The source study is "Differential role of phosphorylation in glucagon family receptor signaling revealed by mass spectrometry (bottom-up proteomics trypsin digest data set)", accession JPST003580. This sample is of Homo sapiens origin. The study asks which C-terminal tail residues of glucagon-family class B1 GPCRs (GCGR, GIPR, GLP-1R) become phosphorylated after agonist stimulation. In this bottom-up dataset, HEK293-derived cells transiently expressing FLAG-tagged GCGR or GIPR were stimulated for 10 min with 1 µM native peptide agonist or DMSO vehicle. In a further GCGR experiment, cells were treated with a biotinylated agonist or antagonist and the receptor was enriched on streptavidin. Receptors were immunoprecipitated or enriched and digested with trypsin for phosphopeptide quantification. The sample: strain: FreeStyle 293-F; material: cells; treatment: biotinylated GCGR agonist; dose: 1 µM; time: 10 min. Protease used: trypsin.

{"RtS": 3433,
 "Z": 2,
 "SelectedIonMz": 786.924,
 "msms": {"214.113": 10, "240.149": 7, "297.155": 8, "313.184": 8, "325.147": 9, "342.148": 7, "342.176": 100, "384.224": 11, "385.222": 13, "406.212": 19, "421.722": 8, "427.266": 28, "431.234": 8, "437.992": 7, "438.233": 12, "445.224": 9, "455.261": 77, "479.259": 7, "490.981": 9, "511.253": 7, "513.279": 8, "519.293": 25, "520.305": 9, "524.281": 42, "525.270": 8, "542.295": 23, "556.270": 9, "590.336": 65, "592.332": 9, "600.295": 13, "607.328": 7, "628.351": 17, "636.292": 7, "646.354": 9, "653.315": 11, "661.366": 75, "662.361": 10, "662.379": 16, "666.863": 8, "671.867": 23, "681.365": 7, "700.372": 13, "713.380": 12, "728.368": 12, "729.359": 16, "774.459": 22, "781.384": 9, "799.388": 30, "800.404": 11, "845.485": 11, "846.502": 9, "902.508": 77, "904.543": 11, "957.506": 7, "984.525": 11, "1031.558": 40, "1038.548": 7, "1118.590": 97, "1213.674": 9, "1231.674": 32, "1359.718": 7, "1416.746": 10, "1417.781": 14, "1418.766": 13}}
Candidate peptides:
1. (+57.02)-VGQLSEGAIAAIMQK, probable, 85%
PTMs: carbamidomethylation on the N-terminus
Chemical formula: C67H117N19O22S
Monoisotopic mass: 1571.8341 Da
Cleavages seen: 12 of 14
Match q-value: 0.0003
From protein: Replication protein A 70 kDa DNA-binding subunit (RPA1, P27694)
Precursor neutral mass: 1571.833 Da
Order taken from the database: M13-K15
What each peak is: 325.147 is b3-NH3; 342.176 is b3; 406.212 is y3; 427.266 is a4; 438.233 is b4-NH3; 455.261 is b4; 519.293 is y4; 524.281 is b5-H2O; 525.270 is b5-NH3; 542.295 is b5; 590.336 is y5; 607.328 is y12-H2O++; 653.315 is b6-H2O; 661.366 is y6; 671.867 is y13-NH3++; 700.372 is y14-NH3++; 728.368 is b7; 774.459 is y7; 781.384 is b8-H2O; 799.388 is b8; 845.485 is y8; 902.508 is y9; 1031.558 is y10; 1118.590 is y11; 1213.674 is y12-H2O; 1231.674 is y12; 1359.718 is y13; 1416.746 is y14